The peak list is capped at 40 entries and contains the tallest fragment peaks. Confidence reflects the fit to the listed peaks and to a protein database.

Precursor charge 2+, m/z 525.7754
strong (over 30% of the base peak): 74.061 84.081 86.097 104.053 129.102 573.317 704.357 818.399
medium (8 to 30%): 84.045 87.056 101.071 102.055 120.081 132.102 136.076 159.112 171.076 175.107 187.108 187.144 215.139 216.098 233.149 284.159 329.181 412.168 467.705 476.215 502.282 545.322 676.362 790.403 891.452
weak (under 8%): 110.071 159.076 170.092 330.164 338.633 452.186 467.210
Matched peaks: 132.102 y1; 233.149 y2; 502.282 b4; 573.317 b5; 704.357 b6; 818.399 b7; 215.139 y2-H2O; 329.181 y3-H2O; 330.164 y3-NH3; 545.322 a5; 676.362 a6; 790.403 a7; 216.098 int. NT; 74.061 imm. T; 86.097 imm. L/I; 87.056 imm. N; 104.053 imm. M
Matches:
1. RMITAMNTI (0.99)
Mods: none
Molecular formula: C43H79N13O13S2
Error: +0.1 ppm
Explained intensity: 65%
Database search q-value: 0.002
Measured neutral mass: 1049.536 Da

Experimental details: The sample is from Homo sapiens. Sample conditions: material: kidney tumour tissue; clinical group: renal cell carcinoma; extract: HLA class I immunopeptides (W6/32 immunoprecipitation); fraction: 3. The peptides were analyzed without enzymatic digestion. The spectra were recorded on Q Exactive HF.